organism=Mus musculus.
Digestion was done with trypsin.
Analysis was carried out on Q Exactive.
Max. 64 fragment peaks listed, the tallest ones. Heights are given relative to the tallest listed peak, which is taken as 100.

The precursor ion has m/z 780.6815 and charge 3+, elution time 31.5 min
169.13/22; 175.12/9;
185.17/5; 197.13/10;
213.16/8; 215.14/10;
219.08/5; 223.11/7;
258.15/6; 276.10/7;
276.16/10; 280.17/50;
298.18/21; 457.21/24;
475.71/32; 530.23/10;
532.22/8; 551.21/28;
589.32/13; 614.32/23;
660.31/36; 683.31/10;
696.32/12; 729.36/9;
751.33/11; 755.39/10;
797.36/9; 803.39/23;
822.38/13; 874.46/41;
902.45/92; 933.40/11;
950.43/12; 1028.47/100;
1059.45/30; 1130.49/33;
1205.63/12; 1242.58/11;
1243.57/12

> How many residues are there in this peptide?
21 residues in total.

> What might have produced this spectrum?
NRDAPEGGFDAIM(ox)QATVC(cam)DEK (0.99)

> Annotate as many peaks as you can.
276.16 [y2] | 551.21 [y4] | 751.33 [y6] | 822.38 [y7] | 950.43 [y8] | 475.71 [y8++] | 457.21 [b4] | 683.31 [b6] | 797.36 [b8] | 1059.45 [b10] | 530.23 [b10++] | 1130.49 [b11] | 1243.57 [b12] | 258.15 [y2-H2O] | 933.40 [y8-NH3]

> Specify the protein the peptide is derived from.
Integrin beta-3 (Itgb3, O54890), residues 240 to 260 (not unique: other genes encoding it, 1).